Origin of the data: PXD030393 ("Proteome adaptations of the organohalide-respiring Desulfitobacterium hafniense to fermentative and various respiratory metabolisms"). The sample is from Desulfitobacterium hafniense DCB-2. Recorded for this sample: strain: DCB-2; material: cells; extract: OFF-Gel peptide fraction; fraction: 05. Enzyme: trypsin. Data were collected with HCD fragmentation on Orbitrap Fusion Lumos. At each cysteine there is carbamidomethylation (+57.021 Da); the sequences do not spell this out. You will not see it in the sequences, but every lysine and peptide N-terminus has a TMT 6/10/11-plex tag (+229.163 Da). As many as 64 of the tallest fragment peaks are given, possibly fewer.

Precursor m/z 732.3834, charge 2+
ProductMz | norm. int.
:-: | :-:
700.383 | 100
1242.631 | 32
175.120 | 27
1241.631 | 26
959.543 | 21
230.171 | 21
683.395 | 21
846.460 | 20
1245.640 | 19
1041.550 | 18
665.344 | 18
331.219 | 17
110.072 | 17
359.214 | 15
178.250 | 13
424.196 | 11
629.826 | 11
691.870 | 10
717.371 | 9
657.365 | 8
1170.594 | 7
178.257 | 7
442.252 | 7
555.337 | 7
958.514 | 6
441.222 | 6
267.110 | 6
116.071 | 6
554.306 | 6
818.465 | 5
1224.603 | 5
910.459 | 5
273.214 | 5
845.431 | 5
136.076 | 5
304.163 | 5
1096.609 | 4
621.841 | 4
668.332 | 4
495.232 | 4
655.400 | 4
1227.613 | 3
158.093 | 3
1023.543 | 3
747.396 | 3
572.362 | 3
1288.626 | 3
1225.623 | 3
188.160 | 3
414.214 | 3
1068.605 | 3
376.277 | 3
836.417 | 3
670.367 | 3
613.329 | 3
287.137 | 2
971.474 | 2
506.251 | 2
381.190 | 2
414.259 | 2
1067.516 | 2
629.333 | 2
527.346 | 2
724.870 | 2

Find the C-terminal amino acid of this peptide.
Arginine (R)

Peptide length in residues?
It contains 9 residues.

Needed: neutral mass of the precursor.
1462.752 Da = 2 × (m/z − 1.00728).

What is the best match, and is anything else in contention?
EM(ox)LQYLHER
Confidence in the match: 99%
Also possible: none close

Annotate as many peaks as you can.
H immonium	110.07
Y immonium	136.08
y1-NH3	158.09
y1	175.12
intact tag	230.17
y2-NH3	287.14
y2	304.16
a1	331.22
b1	359.21
y6-H2O++	414.21
y3-NH3	424.20
y3	441.22
b2-CH4SO	442.25
b2	506.25
y4	554.31
b3-CH4SO	555.34
b4-CH4SO	683.40
precursor-CH4SO++	700.38
y5	717.37
b4	747.40
y6	845.43
b5-CH4SO	846.46
b5	910.46
y7	958.51
b6-CH4SO	959.54
b6	1023.54
y8-CH4SO	1041.55
b7-CH4SO	1096.61